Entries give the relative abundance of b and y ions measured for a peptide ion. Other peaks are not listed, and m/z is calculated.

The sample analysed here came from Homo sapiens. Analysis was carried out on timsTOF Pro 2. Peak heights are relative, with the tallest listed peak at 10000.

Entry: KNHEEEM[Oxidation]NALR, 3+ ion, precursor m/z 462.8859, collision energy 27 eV
288.20 1088 y2 / 319.65 10000 b5^2 / 359.24 9014 y3 / 380.20 2798 b3 / 384.17 4404 b6^2 / 473.28 4146 y4 /
550.23 5854 b9^2 / 620.32 5337 y5 / 749.36 4507 y6 / 767.33 5908 b6 / 1007.45 3315 y8

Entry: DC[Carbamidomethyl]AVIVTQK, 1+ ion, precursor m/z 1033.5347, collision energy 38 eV
347.10 4824 b3 / 376.22 10000 y3 / 446.17 7632 b4 / 475.29 8159 y4 / 559.25 5879 b5 / 658.32 5352 b6 /
887.43 8071 b8 / 918.51 6401 y8

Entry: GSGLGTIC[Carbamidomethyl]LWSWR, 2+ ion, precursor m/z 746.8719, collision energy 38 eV
372.19 5308 b5 / 448.23 10000 y3 / 473.24 4380 b6 / 586.32 4380 b7 / 634.31 8760 y4 / 746.35 5044 b8 /
747.39 4248 y5 / 859.43 3716 b9 / 907.42 9248 y6 / 1020.51 2610 y7 / 1121.56 1903 y8 / 1178.58 5708 y9